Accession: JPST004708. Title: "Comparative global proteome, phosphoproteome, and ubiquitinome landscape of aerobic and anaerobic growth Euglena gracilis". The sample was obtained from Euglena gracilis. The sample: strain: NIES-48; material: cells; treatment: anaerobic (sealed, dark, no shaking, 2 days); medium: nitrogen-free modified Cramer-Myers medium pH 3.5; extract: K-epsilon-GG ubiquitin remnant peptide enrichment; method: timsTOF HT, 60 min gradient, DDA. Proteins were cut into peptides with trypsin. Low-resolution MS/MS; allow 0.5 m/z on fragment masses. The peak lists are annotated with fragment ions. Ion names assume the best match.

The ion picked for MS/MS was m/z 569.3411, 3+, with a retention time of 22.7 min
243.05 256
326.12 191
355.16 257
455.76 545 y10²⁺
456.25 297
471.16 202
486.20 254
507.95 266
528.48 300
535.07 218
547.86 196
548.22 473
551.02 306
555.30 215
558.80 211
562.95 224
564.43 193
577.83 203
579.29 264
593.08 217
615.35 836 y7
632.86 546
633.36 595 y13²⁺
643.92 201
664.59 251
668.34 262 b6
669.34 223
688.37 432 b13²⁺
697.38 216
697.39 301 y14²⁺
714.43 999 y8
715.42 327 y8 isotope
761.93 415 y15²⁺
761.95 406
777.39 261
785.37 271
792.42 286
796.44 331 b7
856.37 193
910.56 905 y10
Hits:
  ALKEPEKPVVAIVGGAK (0.99)
Chemical formula: C78H136N20O22
Matched intensity: 44%
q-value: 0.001
Source protein: Phosphoglycerate kinase (PGKS, Q66PT2)
Position in protein: 191-207
Residues the ladder does not order: A1-L2, P5-E6, P8-V9, A11-V13, G14-K17